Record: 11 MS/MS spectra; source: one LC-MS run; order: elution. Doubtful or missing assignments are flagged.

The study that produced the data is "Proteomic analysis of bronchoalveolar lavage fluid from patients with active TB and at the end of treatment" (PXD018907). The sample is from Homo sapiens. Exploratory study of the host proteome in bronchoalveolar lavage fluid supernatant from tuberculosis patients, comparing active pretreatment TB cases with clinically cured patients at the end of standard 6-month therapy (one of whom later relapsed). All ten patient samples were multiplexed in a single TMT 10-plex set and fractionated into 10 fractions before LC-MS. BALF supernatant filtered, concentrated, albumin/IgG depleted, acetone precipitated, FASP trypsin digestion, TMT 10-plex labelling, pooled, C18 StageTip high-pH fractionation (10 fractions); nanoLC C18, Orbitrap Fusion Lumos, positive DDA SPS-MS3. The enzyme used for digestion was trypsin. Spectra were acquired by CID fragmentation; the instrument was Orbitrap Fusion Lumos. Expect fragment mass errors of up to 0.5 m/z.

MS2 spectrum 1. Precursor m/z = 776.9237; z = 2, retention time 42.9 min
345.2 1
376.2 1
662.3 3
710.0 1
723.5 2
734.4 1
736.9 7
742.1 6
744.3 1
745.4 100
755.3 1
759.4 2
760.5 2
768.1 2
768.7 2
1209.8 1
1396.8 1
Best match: [TMT6plex]-DATGQM[Oxidation]NLTK[TMT6plex] [0.50] / another sequence or form [0.50]
Annotation: y1 = 376.2, b1 = 345.2

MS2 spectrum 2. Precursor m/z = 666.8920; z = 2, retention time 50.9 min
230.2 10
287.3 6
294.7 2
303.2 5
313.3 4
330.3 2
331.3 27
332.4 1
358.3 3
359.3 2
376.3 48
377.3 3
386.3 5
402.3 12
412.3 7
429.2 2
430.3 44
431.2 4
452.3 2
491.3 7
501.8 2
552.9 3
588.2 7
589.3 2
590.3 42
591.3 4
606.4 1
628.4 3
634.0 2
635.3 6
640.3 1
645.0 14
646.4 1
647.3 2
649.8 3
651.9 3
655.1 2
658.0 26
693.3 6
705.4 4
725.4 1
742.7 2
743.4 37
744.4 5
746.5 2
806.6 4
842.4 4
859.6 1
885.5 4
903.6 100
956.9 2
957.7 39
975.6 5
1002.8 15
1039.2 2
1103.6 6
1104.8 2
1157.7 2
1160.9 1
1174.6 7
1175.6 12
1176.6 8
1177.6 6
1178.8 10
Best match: [TMT6plex]-TVPTDVDK[TMT6plex] [0.99]
PTMs: a TMT 6/10/11-plex tag on the N-terminus and a TMT 6/10/11-plex tag on K8
Calculated mass: 1331.7702 Da
Precursor mass error: -0.6 ppm
Annotation: y1 = 376.3, y2 = 491.3, y3 = 590.3, y4 = 705.4, y5 = 806.6, y6 = 903.6, y6++ = 452.3, y7++ = 501.8, b1 = 331.3, b2 = 430.3, b4 = 628.4, b5 = 743.4, b6 = 842.4, b7 = 957.7, y1-H2O = 358.3, y6-H2O = 885.5, b2-H2O = 412.3, b5-H2O = 725.4, a1 = 303.2, a2 = 402.3, precursor-H2O++ = 658.0, y1 M+1 = 377.3, b2 M+1 = 431.2, y3 M+1 = 591.3, b5 M+1 = 744.4

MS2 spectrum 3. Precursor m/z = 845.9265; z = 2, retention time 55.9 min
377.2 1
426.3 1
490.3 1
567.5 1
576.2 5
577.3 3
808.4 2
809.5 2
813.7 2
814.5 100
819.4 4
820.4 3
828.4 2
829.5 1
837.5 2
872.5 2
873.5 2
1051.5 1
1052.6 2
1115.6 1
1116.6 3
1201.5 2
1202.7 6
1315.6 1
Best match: [TMT6plex]-M[Oxidation]LPVADQDQC[Carbamidomethyl]IR [0.85] / another sequence or form [0.15]
PTMs: a TMT 6/10/11-plex tag on the N-terminus, oxidation on M1 and carbamidomethylation on C10
Calculated mass: 1689.8381 Da
Precursor mass error: +0.2 ppm
Annotation: y4 = 576.2, y6 = 819.4, b1 = 377.2, b2 = 490.3, b6 = 872.5, b8 = 1115.6, y4 M+1 = 577.3

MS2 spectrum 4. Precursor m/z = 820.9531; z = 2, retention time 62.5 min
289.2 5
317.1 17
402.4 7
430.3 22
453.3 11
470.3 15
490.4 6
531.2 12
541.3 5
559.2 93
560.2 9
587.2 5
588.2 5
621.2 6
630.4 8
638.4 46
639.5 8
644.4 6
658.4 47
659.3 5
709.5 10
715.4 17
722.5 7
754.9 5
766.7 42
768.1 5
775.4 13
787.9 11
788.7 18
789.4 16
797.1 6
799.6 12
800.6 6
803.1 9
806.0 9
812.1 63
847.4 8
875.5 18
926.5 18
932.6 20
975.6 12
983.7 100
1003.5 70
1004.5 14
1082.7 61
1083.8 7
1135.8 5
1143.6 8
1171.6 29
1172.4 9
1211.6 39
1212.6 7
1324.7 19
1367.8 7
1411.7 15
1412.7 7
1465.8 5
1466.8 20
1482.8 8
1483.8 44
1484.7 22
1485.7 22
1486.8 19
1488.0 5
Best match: [TMT6plex]-SLEVGC[Carbamidomethyl]GAPAPVVR [0.99]
PTMs: a TMT 6/10/11-plex tag on the N-terminus and carbamidomethylation on C6
Calculated mass: 1639.8919 Da
Precursor mass error: -0.1 ppm
Annotation: y4 = 470.3, y6 = 638.4, y7 = 709.5, y9 = 926.5, y10 = 983.7, y11 = 1082.7, y12 = 1211.6, y13 = 1324.7, b1 = 317.1, b2 = 430.3, b3 = 559.2, b4 = 658.4, b5 = 715.4, b6 = 875.5, b8 = 1003.5, b10 = 1171.6, b12 = 1367.8, b13 = 1466.8, y4-NH3 = 453.3, a1 = 289.2, a2 = 402.4, a3 = 531.2, a4 = 630.4, a6 = 847.4, a8 = 975.6, a10 = 1143.6, precursor-H2O++ = 812.1, b3 M+1 = 560.2, y6 M+1 = 639.5, b4 M+1 = 659.3, b8 M+1 = 1004.5, y11 M+1 = 1083.8, b10 M+1 = 1172.4, y12 M+1 = 1212.6

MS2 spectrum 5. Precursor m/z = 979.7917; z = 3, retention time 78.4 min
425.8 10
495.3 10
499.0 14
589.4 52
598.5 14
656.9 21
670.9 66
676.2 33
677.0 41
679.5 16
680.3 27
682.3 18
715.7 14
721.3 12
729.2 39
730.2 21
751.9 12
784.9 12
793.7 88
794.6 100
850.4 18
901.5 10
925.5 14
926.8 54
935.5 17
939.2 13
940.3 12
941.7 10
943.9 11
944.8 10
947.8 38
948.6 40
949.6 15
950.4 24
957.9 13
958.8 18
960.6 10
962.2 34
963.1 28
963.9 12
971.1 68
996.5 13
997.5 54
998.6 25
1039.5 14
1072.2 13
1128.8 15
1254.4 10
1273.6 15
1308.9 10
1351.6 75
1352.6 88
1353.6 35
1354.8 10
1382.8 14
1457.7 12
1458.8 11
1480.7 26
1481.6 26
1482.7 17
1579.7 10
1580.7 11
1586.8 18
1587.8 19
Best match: [TMT6plex]-HQPQ[Deamidated]EFPTYVEPTNDEIC[Carbamidomethyl]EAFR [0.75] / [TMT6plex]-HQ[Deamidated]PQEFPTYVEPTNDEIC[Carbamidomethyl]EAFR [0.20]
The site of the modification is ambiguous.
Annotation under the best match: y5 = 682.3, y8 = 1039.5, y10 = 1254.4, y11 = 1351.6, y11++ = 676.2, y12 = 1480.7, y13 = 1579.7, y16++ = 971.1, b2 = 495.3, b4 = 721.3, b5 = 850.4, b5++ = 425.8, b6 = 997.5, b8++ = 598.5, b10 = 1457.7, b10++ = 729.2, b11 = 1586.8, b11++ = 793.7, b14++ = 950.4, b16++ = 1072.2, b17++ = 1128.8, b20++ = 1308.9, b11-H2O++ = 784.9, b6 M+1 = 998.6, b10 M+1 = 1458.8, y12 M+1 = 1481.6, y13 M+1 = 1580.7, b11 M+1 = 1587.8

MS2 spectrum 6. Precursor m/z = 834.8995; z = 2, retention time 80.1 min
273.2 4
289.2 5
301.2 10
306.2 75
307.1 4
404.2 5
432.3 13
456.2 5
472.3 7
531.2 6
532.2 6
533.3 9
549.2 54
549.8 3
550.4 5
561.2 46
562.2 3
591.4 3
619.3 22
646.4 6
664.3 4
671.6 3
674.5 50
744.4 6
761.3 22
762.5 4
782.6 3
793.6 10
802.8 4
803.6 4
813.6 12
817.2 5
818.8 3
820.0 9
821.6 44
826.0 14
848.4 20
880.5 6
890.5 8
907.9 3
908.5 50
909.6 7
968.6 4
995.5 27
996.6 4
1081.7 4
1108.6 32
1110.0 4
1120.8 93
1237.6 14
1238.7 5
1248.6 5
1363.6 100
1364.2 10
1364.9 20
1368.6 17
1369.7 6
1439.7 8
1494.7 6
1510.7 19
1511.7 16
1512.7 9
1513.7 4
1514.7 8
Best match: [TMT6plex]-AMELFSPDQDMR [0.99]
PTMs: a TMT 6/10/11-plex tag on the N-terminus
Calculated mass: 1667.7850 Da
Precursor mass error: -0.3 ppm
Annotation: y2 = 306.2, y4 = 549.2, y5 = 664.3, y6 = 761.3, y7 = 848.4, y8 = 995.5, y9 = 1108.6, y10 = 1237.6, y10++ = 619.3, y11 = 1368.6, b1 = 301.2, b2 = 432.3, b3 = 561.2, b4 = 674.5, b5 = 821.6, b6 = 908.5, b8 = 1120.8, b9 = 1248.6, b10 = 1363.6, b11 = 1494.7, y2-NH3 = 289.2, y4-H2O = 531.2, y6-NH3 = 744.4, b6-H2O = 890.5, a1 = 273.2, a3 = 533.3, a5 = 793.6, a6 = 880.5, precursor-H2O++ = 826.0, b3 M+1 = 562.2, y6 M+1 = 762.5, b6 M+1 = 909.6, y8 M+1 = 996.6, y10 M+1 = 1238.7, y11 M+1 = 1369.7

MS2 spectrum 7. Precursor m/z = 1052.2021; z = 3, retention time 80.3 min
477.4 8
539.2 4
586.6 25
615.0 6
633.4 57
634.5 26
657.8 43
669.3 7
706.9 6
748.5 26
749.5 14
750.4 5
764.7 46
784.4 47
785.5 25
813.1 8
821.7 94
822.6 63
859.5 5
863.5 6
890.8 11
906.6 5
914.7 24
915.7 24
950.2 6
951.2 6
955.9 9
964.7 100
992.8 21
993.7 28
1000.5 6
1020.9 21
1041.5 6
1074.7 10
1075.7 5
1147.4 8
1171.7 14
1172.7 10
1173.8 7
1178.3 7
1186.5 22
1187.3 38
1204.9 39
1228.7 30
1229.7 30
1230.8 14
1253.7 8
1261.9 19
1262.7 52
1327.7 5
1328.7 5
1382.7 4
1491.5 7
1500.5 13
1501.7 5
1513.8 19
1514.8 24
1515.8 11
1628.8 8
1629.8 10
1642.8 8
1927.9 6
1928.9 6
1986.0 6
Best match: [TMT6plex]-YFEN[Deamidated]GK[TMT6plex]DVNDWVGPPNDN[Deamidated]GVTK[TMT6plex] [0.98]
PTMs: a TMT 6/10/11-plex tag on the N-terminus, deamidation on N4, a TMT 6/10/11-plex tag on K6, deamidation on N18 and a TMT 6/10/11-plex tag on K22
Calculated mass: 3153.5863 Da
Precursor mass error: -0.6 ppm
Annotation: y2 = 477.4, y4 = 633.4, y5 = 748.5, y6 = 863.5, y8 = 1074.7, y9 = 1171.7, y9++ = 586.6, y10 = 1228.7, y10++ = 615.0, y11 = 1327.7, y12 = 1513.8, y13 = 1628.8, y18++ = 1186.5, b3 = 669.3, b4 = 784.4, b7++ = 657.8, b8++ = 706.9, b10++ = 821.7, b11++ = 914.7, b13++ = 992.8, b18++ = 1261.9, y4 M+1 = 634.5, y5 M+1 = 749.5, b4 M+1 = 785.5, y8 M+1 = 1075.7, y9 M+1 = 1172.7, y11 M+1 = 1328.7, y13 M+1 = 1629.8

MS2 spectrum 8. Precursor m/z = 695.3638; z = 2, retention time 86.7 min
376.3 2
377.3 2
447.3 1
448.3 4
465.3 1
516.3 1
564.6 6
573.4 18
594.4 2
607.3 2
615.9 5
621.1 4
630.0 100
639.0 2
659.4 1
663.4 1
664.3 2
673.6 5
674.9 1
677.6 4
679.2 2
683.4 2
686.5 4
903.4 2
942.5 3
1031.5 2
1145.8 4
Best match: [TMT6plex]-FAPDNEQNIL [0.90]
PTMs: a TMT 6/10/11-plex tag on the N-terminus
Calculated mass: 1388.7139 Da
Precursor mass error: -0.6 ppm
Annotation: y8 = 942.5, b2 = 448.3, b6 = 903.4, b7 = 1031.5, b8++ = 573.4, precursor-H2O++ = 686.5

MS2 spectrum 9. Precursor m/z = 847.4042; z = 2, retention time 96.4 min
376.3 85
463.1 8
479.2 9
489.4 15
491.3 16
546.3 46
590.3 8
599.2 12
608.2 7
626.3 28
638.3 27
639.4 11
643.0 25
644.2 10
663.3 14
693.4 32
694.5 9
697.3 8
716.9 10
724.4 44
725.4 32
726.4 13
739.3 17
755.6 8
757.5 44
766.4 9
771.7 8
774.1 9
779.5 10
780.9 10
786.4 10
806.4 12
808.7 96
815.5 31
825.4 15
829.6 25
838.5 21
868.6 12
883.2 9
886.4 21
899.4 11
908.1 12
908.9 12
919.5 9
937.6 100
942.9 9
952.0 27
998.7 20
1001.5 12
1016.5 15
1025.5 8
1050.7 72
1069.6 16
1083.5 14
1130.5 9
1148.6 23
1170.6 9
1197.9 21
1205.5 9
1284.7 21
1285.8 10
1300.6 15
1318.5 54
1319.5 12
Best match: DMYSFLEDM[Oxidation]GLK[TMT6plex] [0.99]
PTMs: oxidation on M9 and a TMT 6/10/11-plex tag on K12
Calculated mass: 1692.7942 Da
Precursor mass error: -0.2 ppm
Annotation: y1 = 376.3, y2 = 489.4, y3 = 546.3, y4 = 693.4, y5 = 808.7, y6 = 937.6, y7 = 1050.7, y8 = 1197.9, y9 = 1284.7, y9++ = 643.0, y10++ = 724.4, b6 = 757.5, b7 = 886.4, b8 = 1001.5, b9 = 1148.6, b10 = 1205.5, b11 = 1318.5, y8-H2O++ = 590.3, b4-H2O = 479.2, b5-H2O = 626.3, b6-H2O = 739.3, b9-H2O = 1130.5, b11-H2O = 1300.6, precursor-H2O++ = 838.5, y4 M+1 = 694.5, y9 M+1 = 1285.8, b11 M+1 = 1319.5

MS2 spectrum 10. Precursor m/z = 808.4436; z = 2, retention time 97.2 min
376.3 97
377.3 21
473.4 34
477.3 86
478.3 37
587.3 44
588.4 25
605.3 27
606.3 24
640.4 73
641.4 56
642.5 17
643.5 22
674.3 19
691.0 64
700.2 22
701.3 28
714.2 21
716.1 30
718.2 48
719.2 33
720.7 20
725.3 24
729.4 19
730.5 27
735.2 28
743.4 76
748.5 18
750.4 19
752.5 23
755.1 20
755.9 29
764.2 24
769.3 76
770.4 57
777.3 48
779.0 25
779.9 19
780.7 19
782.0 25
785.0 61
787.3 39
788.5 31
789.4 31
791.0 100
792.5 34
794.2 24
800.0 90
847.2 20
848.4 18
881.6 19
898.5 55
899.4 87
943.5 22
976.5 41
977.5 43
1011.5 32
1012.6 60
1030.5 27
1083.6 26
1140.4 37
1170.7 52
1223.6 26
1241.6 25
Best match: VSFLSALEEYTK[TMT6plex] [0.99]
PTMs: a TMT 6/10/11-plex tag on K12
Calculated mass: 1614.8708 Da
Precursor mass error: +1.2 ppm
Annotation: y1 = 376.3, y2 = 477.3, y3 = 640.4, y4 = 769.3, y5 = 898.5, y6 = 1011.5, b6 = 605.3, b9 = 976.5, y4-NH3 = 752.5, b6-H2O = 587.3, y1 M+1 = 377.3, y2 M+1 = 478.3

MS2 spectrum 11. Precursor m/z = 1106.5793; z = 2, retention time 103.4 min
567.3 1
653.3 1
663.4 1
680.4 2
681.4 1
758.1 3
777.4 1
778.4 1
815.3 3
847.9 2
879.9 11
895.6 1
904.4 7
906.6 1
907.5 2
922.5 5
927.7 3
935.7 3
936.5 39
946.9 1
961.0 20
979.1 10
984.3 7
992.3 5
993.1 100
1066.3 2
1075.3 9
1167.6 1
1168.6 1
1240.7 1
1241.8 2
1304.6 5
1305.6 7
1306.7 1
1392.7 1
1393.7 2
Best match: [TMT6plex]-VVSM[Oxidation]DENFHPLNELIPL [0.90]
PTMs: a TMT 6/10/11-plex tag on the N-terminus and oxidation on M4
Calculated mass: 2211.1448 Da
Precursor mass error: -0.4 ppm
Annotation: b8 = 1167.6, b9 = 1304.6, b11++ = 758.1, b13++ = 879.9, y6-H2O = 680.4